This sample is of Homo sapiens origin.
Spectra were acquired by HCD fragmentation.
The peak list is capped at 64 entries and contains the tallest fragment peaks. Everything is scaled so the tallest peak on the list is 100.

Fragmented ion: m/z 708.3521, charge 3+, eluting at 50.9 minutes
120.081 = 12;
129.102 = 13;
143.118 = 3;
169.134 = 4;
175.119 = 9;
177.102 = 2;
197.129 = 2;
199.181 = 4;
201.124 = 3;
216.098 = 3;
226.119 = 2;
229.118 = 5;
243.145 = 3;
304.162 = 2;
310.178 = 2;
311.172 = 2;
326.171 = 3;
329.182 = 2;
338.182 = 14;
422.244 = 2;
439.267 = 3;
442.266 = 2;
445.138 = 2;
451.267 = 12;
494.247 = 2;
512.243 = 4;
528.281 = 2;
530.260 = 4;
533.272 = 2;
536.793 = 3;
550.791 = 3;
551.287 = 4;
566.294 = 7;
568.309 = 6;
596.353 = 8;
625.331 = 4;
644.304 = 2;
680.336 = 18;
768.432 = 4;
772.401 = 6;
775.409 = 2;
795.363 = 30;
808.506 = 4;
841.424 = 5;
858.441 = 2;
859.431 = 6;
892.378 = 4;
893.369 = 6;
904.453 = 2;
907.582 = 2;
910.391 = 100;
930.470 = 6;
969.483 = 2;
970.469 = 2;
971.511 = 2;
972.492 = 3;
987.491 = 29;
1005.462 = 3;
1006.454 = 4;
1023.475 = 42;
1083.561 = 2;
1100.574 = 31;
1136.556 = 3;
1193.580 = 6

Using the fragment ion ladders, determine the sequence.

Precursor at m/z 708.3521 and 3+, hence neutral mass 2122.034 Da.

y series, C-terminal end first, starting from the mass of water plus a proton (19.018):
y1 175.119: +156.101 = R
y2 338.182: +163.063 = Y
y3 451.267: +113.085 = L/I
y4 566.294: +115.027 = D
y5 680.336: +114.042 = N
y6 795.363: +115.027 = D
y7 910.391: +115.028 = D
y8 1023.475: +113.084 = L/I
y9 1136.556: +113.081 = L/I
y10 1193.580: +57.024 = G
How far from the last y ion to MH+? 929.46 = a gap (residues unknown)

Starting from a proton (1.007), the b series reads from the N-terminus:
b2 243.145: +242.138 = possibly E + L/I, or K + N (order not shown)
b4 439.267: +196.122 = possibly P + V (order not shown)
b5 568.309: +129.042 = E
b6 625.331: +57.022 = G
b7 772.401: +147.070 = F
b8 859.431: +87.030 = S
b9 930.470: +71.039 = A
b10 987.491: +57.021 = G
b11 1100.574: +113.083 = L/I

Reading, N- to C-terminus: <242.138><196.122>EGFSAGLLDDNDLYR (unresolved stretches are given as masses). Mass does not tell L from I, so L stands for either.

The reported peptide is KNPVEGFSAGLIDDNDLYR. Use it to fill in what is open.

Gap 242.138 -> KN (242.138)
Gap 196.122 -> PV (196.121)
Peptide mass: 2122.033 Da (calculated).

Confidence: 99%
Fragment assignments: 910.391 = y7; 1023.475 = y8; 1100.574 = b11; 795.363 = y6; 987.491 = b10; 680.336 = y5; 338.182 = y2; 451.267 = y3; 120.081 = imm F; 175.119 = y1; 566.294 = y4; 772.401 = b7; 1193.580 = y10; 568.309 = b5; 859.431 = b8; 893.369 = y7-NH3; 930.470 = b9; 229.118 = internal VE; 841.424 = b8-H2O; 512.243 = y8 2+; 892.378 = y7-H2O; 169.134 = internal PV-CO; 530.260 = internal PVEGF; 625.331 = b6; 551.287 = b5-NH3; 1006.454 = y8-NH3; 216.098 = internal SAG; 326.171 = internal PVE; 439.267 = b4; 1136.556 = y9; 550.791 = b11 2+; 201.124 = internal VE-CO; 243.145 = b2; 1005.462 = y8-H2O; 329.182 = internal SAGL; 969.483 = b10-H2O; 311.172 = internal NPV; 970.469 = b10-NH3; 197.129 = internal PV; 494.247 = b10 2+; 304.162 = b6-H2O 2+; 422.244 = b4-NH3; 226.119 = b2-NH3